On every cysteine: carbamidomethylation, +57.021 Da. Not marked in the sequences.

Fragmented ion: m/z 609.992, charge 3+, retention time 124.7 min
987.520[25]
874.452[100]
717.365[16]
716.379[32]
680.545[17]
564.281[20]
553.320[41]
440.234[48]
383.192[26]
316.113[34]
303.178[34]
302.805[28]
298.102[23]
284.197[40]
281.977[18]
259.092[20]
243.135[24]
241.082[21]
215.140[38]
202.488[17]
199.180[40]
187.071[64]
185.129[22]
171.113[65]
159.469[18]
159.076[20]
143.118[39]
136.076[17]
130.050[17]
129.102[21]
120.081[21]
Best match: VAILEGEELGTYLHGAR [very high]
Modifications: none; Calculated monoisotopic mass: 1826.9527 Da; Share of listed intensity explained: 73%; Bond coverage: 8 of 16; Protein match: Elongation factor Ts (tsf, B4F2D2); Residues: 137-153; Neutral mass: 1826.954 Da
Peaks accounted for:
  136.08 imm. Y
  143.12 a2
  159.08 int. GT
  171.11 b2
  185.13 int. AI
  187.07 int. EG
  215.14 int. LE-CO
  241.08 int. EE-H2O
  243.14 int. LE
  259.09 int. EE
  284.20 b3
  298.10 int. EGE-H2O
  303.18 y3
  316.11 int. EGE
  440.23 y4
  553.32 y5
  716.38 y6
  874.45 y8
  987.52 y9

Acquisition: Species listed for the study: Candida albicans and Proteus mirabilis HI4320. Conditions of this sample: strain: HI4320; medium: KBM cell culture medium; treatment: none (unconditioned medium); time: 5 h. Cleavage enzyme: trypsin. Acquisition was done on Q Exactive HF.